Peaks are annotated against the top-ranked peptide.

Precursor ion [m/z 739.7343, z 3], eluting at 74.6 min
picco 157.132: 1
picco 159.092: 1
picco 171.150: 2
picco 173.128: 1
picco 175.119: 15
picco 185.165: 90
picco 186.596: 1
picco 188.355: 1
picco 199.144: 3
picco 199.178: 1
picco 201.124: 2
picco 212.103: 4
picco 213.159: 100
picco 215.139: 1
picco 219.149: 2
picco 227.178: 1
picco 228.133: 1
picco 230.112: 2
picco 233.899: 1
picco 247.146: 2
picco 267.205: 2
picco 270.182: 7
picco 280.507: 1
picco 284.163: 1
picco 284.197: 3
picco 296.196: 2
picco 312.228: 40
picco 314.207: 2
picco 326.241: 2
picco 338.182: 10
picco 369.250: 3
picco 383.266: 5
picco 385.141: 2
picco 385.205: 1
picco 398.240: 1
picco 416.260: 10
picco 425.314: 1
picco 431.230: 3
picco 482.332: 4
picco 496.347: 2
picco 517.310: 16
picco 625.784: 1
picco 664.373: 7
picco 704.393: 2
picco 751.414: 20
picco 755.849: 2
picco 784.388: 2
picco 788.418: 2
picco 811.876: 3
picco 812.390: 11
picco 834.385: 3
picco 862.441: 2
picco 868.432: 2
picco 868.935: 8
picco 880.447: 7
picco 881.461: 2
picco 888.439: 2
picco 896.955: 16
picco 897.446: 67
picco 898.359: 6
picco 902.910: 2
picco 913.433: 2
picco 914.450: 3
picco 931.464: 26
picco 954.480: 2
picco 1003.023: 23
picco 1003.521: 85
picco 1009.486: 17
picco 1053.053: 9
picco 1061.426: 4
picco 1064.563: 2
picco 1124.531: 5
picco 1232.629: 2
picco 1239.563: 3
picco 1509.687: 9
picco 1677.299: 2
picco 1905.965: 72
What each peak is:
y1 +R	175.119
y4 +GAI	416.260
y5 +T	517.310
y6 +F	664.373
y7 +S	751.414
y8 +E	880.447
y9 +E	1009.486
y10 +D	1124.531
y11 +D	1239.563
y13 +NR	1509.687
y15++ +LL	868.432
y16++ +G	896.955
y17 +L	1905.965
y18++ +V	1003.023
b2 +IV	213.159
b3 +V	312.228
b4 +L	425.314
b5 +G	482.332
y8-H2O	862.441
y16-NH3++	888.439
a2	185.165
int VV-CO	171.150
int VV	199.144
int TGA-H2O	212.103
int LN	228.133
int TGA	230.112
int VLG	270.182
int LGL	284.197
int VVLG	369.250
int VLGL	383.266
int GLLN	398.240
Shortlist:
1. IVVLGLLNRDDEESFTGAIR - 0.99
Mods: none; Calculated monoisotopic mass: 2216.1801 Da; Error: +0.4 ppm; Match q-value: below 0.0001; From protein: Thioredoxin domain-containing protein (SMACR_01003, A0A8S8ZHF7); Residues: 550-569; Measured neutral mass: 2216.181 Da

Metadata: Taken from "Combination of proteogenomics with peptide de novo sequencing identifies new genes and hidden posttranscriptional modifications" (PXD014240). Derived from Sordaria macrospora. Conditions of this sample: strain: R19027 (wild type); genotype: wild type; genome: PRJNA391581; material: mycelium; time: 7 days; medium: BMM liquid medium; method: trypsin digestion, pH 8. Digestion was done with trypsin.